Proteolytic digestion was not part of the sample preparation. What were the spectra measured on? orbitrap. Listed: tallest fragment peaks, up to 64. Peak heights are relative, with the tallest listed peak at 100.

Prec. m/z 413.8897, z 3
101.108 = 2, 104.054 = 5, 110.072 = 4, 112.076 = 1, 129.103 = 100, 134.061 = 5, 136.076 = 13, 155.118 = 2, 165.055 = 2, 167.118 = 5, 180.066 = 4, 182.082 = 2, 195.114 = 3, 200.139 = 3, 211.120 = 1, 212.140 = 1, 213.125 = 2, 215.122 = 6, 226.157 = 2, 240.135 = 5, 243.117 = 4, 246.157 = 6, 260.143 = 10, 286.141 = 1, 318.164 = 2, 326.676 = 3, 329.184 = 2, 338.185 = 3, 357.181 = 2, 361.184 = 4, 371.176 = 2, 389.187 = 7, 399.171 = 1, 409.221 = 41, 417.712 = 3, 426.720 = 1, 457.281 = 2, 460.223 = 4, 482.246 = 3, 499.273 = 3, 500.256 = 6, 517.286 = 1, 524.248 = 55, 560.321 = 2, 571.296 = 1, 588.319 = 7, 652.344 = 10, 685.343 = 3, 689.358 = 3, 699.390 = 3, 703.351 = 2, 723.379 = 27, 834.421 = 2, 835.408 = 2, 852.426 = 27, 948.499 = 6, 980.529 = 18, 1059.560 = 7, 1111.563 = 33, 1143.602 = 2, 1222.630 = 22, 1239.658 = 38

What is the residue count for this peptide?
It contains 10 residues.

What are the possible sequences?
KMKEAKDARY
Probability: 0.99

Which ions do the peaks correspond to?
182.082 (y1), 338.185 (y2), 409.221 (y3), 524.248 (y4), 652.344 (y5), 326.676 (y5²⁺), 723.379 (y6), 852.426 (y7), 426.720 (y7²⁺), 980.529 (y8), 1111.563 (y9), 260.143 (b2), 517.286 (b4), 588.319 (b5), 318.164 (y5-NH3²⁺), 834.421 (y7-H2O), 835.408 (y7-NH3), 417.712 (y7-H2O²⁺), 482.246 (y8-NH3²⁺), 243.117 (b2-NH3), 499.273 (b4-H2O), 500.256 (b4-NH3), 571.296 (b5-NH3), 699.390 (b6-NH3), 101.108 (a1), 1239.658 (prec), 200.139 (internal-AK), 329.184 (internal-KEA), 371.176 (internal-MKE-H2O), 389.187 (internal-MKE), 457.281 (internal-KEAK), 460.223 (internal-MKEA), 104.054 (Imm-M), 136.076 (Imm-Y)

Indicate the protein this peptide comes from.
Rho guanine nucleotide exchange factor 2 (ARHGEF2, Q92974), residues 27 to 36.

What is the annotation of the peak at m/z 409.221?
Assignment for m/z 409.221: y3, i.e. the last 3 residues (ARY), charge 1+.

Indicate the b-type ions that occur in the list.
b2, b4 and b5.